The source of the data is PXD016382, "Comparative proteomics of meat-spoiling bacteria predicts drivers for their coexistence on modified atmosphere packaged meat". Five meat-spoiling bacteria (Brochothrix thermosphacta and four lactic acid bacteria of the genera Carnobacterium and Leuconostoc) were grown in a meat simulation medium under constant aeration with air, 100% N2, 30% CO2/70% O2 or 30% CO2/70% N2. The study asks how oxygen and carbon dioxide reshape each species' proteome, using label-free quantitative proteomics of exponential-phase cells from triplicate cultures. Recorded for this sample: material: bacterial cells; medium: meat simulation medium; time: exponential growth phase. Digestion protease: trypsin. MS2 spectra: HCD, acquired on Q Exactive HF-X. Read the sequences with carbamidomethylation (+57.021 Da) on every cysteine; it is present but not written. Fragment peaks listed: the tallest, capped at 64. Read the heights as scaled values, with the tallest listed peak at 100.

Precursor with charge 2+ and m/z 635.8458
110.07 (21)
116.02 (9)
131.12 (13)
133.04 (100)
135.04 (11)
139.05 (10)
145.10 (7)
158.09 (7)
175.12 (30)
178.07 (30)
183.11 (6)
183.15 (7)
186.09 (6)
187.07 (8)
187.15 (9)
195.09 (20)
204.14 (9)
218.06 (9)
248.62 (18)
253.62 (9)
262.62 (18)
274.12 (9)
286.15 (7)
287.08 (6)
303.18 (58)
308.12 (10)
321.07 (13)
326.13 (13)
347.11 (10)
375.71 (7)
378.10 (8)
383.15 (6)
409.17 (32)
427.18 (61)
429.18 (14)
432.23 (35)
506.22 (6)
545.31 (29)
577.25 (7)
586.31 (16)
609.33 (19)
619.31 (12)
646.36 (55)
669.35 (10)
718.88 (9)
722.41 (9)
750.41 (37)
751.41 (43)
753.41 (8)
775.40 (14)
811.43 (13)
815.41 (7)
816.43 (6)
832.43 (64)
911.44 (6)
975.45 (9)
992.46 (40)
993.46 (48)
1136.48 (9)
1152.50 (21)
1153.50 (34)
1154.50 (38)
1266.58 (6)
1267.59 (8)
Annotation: y(1) 175.12, y(10) 2+ 586.31, y(1)-NH3 158.09
Leading candidate: VPEEAIQELSR
Confidence: 60%
Other candidates: none of these (prob. 40%)
Observed mass: 1269.677 Da